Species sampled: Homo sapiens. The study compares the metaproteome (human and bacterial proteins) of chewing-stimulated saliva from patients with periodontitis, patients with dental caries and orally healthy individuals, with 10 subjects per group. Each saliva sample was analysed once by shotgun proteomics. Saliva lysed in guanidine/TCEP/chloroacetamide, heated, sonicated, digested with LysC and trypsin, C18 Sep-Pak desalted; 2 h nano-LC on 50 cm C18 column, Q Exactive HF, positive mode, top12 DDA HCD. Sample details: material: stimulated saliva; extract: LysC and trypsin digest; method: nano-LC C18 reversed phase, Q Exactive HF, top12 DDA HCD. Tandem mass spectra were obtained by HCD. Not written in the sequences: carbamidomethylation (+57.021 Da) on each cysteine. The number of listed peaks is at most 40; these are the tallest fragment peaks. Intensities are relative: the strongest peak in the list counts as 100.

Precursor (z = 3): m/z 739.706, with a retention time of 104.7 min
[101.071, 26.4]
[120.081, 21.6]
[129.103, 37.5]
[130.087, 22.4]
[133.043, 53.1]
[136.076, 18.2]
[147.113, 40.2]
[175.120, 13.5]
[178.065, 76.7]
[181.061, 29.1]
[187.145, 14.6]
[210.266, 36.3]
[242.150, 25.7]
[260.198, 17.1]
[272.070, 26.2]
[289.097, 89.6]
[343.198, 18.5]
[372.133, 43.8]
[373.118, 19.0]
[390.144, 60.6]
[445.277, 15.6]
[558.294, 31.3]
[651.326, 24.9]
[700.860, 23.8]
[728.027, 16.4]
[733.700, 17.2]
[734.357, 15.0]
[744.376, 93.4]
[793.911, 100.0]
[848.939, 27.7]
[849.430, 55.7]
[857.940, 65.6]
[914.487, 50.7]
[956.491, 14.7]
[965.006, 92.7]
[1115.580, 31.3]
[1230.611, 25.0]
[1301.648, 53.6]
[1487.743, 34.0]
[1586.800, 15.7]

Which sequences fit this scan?
CQTLQVSVADAEQRGENALK
Posterior probability: 0.99
Not ruled out: none found

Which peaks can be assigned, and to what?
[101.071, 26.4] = imm Q
[120.081, 21.6] = unassigned
[129.103, 37.5] = y1-H2O
[130.087, 22.4] = y1-NH3
[133.043, 53.1] = a1
[136.076, 18.2] = unassigned
[147.113, 40.2] = y1
[175.120, 13.5] = unassigned
[178.065, 76.7] = unassigned
[181.061, 29.1] = unassigned
[187.145, 14.6] = unassigned
[210.266, 36.3] = unassigned
[242.150, 25.7] = internal LQ
[260.198, 17.1] = y2
[272.070, 26.2] = b2-NH3
[289.097, 89.6] = b2
[343.198, 18.5] = internal QTL
[372.133, 43.8] = b3-H2O
[373.118, 19.0] = b3-NH3
[390.144, 60.6] = b3
[445.277, 15.6] = y4
[558.294, 31.3] = y10++
[651.326, 24.9] = y12++
[700.860, 23.8] = y13++
[728.027, 16.4] = unassigned
[733.700, 17.2] = p-H2O+++
[734.357, 15.0] = unassigned
[744.376, 93.4] = y14++
[793.911, 100.0] = y15++
[848.939, 27.7] = y16-H2O++
[849.430, 55.7] = y16-NH3++
[857.940, 65.6] = y16++
[914.487, 50.7] = y17++
[956.491, 14.7] = y18-NH3++
[965.006, 92.7] = y18++
[1115.580, 31.3] = y10
[1230.611, 25.0] = y11
[1301.648, 53.6] = y12
[1487.743, 34.0] = y14
[1586.800, 15.7] = unassigned

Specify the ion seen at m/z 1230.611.
m/z 1230.611 corresponds to y11, i.e. the last 11 residues (DAEQRGENALK), charge 1+.

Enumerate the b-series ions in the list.
b2 and b3.

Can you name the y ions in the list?
y1, y2, y4, y10, y11, y12, y13, y14, y15, y16, y17 and y18.

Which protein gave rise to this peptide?
Keratin, type II cytoskeletal 4 (KRT4, P19013), residues 376 to 395.